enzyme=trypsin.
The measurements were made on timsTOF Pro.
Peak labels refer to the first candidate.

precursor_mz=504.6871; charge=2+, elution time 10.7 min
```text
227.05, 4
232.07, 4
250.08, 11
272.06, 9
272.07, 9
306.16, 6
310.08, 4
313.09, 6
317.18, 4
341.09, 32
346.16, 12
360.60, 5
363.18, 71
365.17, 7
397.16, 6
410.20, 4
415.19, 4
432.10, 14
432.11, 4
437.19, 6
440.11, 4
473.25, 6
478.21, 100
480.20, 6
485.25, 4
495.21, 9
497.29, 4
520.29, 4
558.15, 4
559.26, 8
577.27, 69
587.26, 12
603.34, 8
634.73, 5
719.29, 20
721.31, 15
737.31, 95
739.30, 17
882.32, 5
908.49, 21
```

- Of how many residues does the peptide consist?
  Residue count: 8.

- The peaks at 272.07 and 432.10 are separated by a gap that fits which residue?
  The difference is 160.03, which corresponds to cysteine (C) with carbamidomethylation, residue mass 160.03.

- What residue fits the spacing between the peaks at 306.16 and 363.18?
  Delta = 57.02; match: glycine (G) (residue mass 57.02).

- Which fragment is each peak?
  306.16 is y2 +MR, 363.18 is y3 +G, 478.21 is y4 +D, 577.27 is y5 +V, 737.31 is y6 +C(+57.02), 272.07 is b2 +(-17.03)-QC(+57.02), 432.10 is b3 +C(+57.02), 346.16 is y3-NH3, 559.26 is y5-H2O, 719.29 is y6-H2O

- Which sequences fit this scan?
    (-17.03)-QC(+57.02)C(+57.02)VDGMR, 0.99

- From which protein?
  Complement C3-like (LOC113097363, A0A6P6PBH0, Carassius auratus), residues 683 to 690; number of other genes with the same peptide: 36.